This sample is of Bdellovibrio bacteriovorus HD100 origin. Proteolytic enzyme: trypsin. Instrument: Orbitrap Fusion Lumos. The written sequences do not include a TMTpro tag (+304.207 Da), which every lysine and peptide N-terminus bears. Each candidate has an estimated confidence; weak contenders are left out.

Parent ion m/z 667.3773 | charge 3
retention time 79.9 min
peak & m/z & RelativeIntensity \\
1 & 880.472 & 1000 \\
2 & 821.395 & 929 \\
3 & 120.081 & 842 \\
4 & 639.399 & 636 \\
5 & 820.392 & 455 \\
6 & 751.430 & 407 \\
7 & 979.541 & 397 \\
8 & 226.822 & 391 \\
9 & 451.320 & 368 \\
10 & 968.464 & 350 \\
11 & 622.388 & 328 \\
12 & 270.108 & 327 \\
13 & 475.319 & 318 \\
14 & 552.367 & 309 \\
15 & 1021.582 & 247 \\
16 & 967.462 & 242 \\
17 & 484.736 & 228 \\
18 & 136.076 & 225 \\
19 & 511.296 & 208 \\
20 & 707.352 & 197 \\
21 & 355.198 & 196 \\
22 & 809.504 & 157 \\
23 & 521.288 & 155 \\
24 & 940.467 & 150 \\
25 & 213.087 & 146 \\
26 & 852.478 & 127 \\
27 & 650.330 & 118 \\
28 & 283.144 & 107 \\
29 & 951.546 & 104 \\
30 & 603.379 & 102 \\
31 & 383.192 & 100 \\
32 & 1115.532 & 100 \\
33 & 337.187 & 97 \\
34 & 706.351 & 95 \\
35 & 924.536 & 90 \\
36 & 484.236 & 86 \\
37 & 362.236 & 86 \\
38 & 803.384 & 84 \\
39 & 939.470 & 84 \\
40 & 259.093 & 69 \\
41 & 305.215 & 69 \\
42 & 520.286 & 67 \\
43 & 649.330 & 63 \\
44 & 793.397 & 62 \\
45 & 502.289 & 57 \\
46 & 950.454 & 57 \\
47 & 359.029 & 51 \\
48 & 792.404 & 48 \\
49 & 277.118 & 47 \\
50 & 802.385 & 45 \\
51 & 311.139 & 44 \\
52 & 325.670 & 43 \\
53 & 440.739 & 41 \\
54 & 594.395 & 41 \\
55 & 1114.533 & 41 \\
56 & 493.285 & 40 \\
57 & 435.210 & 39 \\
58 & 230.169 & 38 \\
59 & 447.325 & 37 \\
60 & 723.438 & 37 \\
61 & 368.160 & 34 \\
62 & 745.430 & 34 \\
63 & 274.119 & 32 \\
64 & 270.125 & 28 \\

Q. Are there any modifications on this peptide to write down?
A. No.

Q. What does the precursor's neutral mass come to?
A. The value is 1999.110 Da, the product of (m/z − 1.00728) and 3.

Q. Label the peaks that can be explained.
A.
- y1 +K, 451.320
- y2 +T, 552.367
- y3 +S, 639.399
- y5 +GL, 809.504
- y6 +D, 924.536
- y7 +P, 1021.582
- y7^2+, 511.296
- b1 +G, 362.236
- b2 +I, 475.319
- b3 +F, 622.388
- b4 +E, 751.430
- b5 +E, 880.472
- b6 +V, 979.541
- y7-18^2+, 502.289
- a2, 447.325
- a3, 594.395
- a4, 723.438
- a5, 852.478
- a6, 951.546
- PD internal, 213.087
- EE internal, 259.093
- PDG internal, 270.108
- FE internal, 277.118
- PDGL internal, 383.192
- Imm-F, 120.081
- intact tag, 305.215

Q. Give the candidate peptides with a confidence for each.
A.
* GIFEEVPDGLSTK (99%)

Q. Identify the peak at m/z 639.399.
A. m/z 639.399 is y3: the last 3 residues (STK), charge 1+.